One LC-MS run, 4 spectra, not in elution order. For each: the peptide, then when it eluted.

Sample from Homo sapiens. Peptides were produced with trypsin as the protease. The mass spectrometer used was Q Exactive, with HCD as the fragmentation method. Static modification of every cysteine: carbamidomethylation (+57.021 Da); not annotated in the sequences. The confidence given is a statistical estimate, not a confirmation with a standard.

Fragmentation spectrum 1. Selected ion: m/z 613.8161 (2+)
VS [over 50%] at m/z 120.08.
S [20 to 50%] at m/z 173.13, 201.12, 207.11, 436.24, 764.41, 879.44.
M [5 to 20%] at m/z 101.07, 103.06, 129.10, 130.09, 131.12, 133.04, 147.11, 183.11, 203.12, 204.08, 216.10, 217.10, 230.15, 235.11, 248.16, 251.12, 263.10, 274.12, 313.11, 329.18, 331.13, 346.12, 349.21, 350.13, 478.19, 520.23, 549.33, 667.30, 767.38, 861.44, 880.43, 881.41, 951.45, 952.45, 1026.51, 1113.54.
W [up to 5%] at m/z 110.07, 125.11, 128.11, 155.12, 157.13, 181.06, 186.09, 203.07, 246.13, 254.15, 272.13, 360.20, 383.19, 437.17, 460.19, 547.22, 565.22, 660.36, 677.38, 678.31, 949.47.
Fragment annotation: 120.08 (immonium F), 173.13 (a(2)), 436.24 (y(4)), 207.11 (internal SF-CO), 201.12 (b(2)), 764.41 (y(7)), 879.44 (y(8)), 549.33 (y(5)), 1113.54 (y(10)), 216.10 (internal SQ), 248.16 (y(2)), 235.11 (internal SF), 349.21 (y(3)), 1026.51 (y(9)), 129.10 (y(1)-H2O), 147.11 (y(1)), 263.10 (internal FD), 350.13 (internal SFD), 101.07 (immonium Q), 183.11 (b(2)-H2O), 331.13 (internal DSQ), 130.09 (y(1)-NH3), 217.10 (internal SF-H2O), 313.11 (internal DSQ-H2O), 329.18 (internal SQI), 861.44 (y(8)-H2O), 478.19 (internal FDSQ), 230.15 (y(2)-H2O), 203.07 (internal DS), 677.38 (y(6)), 678.31 (b(6)), 660.36 (y(6)-NH3), 437.17 (internal SFDS)
First choice: ISFDSQISTTK
Reliability: 0.99
Probable second peptide in the scan: ICANVFCGAGR, 2+, precursor 612.78. Ions: 274.12 (b(2)), 360.20 (y(4)), 520.23 (y(5)), 667.30 (y(6)), 951.45 (y(9))
RT (min): 22.4

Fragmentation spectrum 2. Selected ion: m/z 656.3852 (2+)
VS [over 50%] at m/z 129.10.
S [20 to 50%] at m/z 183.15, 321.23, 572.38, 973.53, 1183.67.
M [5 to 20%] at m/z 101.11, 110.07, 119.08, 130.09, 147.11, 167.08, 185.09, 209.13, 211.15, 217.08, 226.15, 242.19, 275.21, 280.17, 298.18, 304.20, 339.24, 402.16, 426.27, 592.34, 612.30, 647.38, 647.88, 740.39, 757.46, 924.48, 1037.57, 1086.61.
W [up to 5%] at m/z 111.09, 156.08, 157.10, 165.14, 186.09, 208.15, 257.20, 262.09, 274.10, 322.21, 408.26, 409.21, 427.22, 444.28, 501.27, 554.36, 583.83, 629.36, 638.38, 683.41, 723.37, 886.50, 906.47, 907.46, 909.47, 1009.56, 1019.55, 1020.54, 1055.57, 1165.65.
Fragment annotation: 129.10 (y(1)-H2O), 572.38 (y(5)), 973.53 (y(9)), 1183.67 (y(11)), 183.15 (internal PL-CO), 321.23 (b(3)-H2O), 740.39 (b(7)), 275.21 (y(2)), 1086.61 (y(10)), 426.27 (b(4)), 298.18 (internal PLS), 211.15 (internal PL), 147.11 (y(1)), 280.17 (internal PLS-H2O), 130.09 (y(1)-NH3), 592.34 (y(11)++), 242.19 (internal LK), 1037.57 (b(10)), 757.46 (y(7)), 226.15 (b(2)), 167.08 (internal PS-H2O), 209.13 (b(2)-NH3), 647.38 (precursor-H2O++), 647.88 (precursor-NH3++), 185.09 (internal PS), 217.08 (internal SE), 339.24 (b(3)), 101.11 (a(1)), 402.16 (internal SEGQ), 924.48 (b(9)), 886.50 (y(8)), 554.36 (y(5)-H2O), 1019.55 (b(10)-H2O), 1020.54 (b(10)-NH3), 427.22 (internal PLSE), 257.20 (y(2)-H2O), 208.15 (b(2)-H2O), 1165.65 (b(11)), 322.21 (b(3)-NH3), 408.26 (b(4)-H2O), 583.83 (y(11)-NH3++), 906.47 (b(9)-H2O), 907.46 (b(9)-NH3), 723.37 (b(7)-NH3), 157.10 (internal PS-CO), 683.41 (y(6)-NH3), 274.10 (internal SEG), 1009.56 (a(10)), 186.09 (internal GQ)
First choice: KPLSEGQPSLKK
Reliability: 0.99
RT (min): 11.6

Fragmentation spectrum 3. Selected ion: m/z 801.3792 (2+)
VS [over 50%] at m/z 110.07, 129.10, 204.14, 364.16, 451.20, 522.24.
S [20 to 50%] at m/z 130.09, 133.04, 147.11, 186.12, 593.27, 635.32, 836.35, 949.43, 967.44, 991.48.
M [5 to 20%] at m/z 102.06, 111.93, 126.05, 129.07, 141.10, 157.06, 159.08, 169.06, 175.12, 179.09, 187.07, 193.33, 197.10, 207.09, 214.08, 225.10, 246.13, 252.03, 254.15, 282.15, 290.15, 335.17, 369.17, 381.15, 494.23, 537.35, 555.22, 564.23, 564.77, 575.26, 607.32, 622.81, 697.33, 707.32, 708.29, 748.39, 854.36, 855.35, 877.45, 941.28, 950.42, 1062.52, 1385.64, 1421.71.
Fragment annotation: 110.07 (immonium H), 129.10 (y(1)-H2O), 451.20 (y(4)), 204.14 (y(2)), 364.16 (y(3)), 522.24 (y(5)), 991.48 (y(9)), 147.11 (y(1)), 186.12 (y(2)-H2O), 133.04 (immonium C(cam)), 949.43 (b(9)-H2O), 635.32 (y(6)), 967.44 (b(9)), 130.09 (y(1)-NH3), 836.35 (b(8)-H2O), 593.27 (b(6)-H2O), 187.07 (b(2)), 225.10 (internal SH), 950.42 (b(9)-NH3), 748.39 (y(7)), 877.45 (y(8)), 707.32 (b(7)-H2O), 1062.52 (b(10)-H2O), 854.36 (b(8)), 564.77 (y(10)++), 494.23 (internal HNEL), 102.06 (a(1)), 381.15 (internal HNE), 282.15 (b(3)-H2O), 169.06 (b(2)-H2O), 369.17 (b(4)-H2O), 207.09 (internal SH-H2O), 197.10 (internal SH-CO), 708.29 (b(7)-NH3), 159.08 (a(2))
First choice: EGLSSHNELLASCGK
Reliability: 0.99
RT (min): 18.0

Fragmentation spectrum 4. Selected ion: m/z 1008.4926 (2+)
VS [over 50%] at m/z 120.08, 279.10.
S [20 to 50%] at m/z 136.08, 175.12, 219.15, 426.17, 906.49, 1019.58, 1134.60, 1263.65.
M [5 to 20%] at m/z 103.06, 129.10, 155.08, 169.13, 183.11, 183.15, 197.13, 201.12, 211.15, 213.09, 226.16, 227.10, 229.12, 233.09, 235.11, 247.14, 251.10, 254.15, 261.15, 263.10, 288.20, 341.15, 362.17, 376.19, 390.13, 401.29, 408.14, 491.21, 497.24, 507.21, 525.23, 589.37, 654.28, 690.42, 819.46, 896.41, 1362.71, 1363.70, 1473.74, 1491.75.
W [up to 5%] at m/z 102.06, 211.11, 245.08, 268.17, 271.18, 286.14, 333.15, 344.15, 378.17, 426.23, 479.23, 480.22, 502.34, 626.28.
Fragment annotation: 120.08 (immonium F), 279.10 (b(2)), 136.08 (immonium Y), 906.49 (y(8)), 426.17 (b(3)), 1019.58 (y(9)), 1263.65 (y(11)), 219.15 (internal FV-CO), 1134.60 (y(10)), 175.12 (y(1)), 229.12 (internal VE), 251.10 (a(2)), 690.42 (y(6)), 201.12 (internal IS), 263.10 (internal DF), 1362.71 (y(12)), 1491.75 (y(13)), 247.14 (internal FV), 235.11 (internal DF-CO), 819.46 (y(7)), 376.19 (internal FVE), 362.17 (internal DFV), 491.21 (internal DFVE), 497.24 (a(4)), 288.20 (y(2)), 589.37 (y(5)), 525.23 (b(4)), 183.11 (internal IS-H2O), 401.29 (y(3)), 1473.74 (y(13)-H2O), 654.28 (b(5)), 102.06 (immonium E), 502.34 (y(4)), 271.18 (y(2)-NH3), 211.11 (internal VE-H2O), 245.08 (internal ED), 626.28 (a(5)), 344.15 (internal VED)
First choice: YDFVEVEDISETSTIIR
Reliability: 0.99
RT (min): 39.6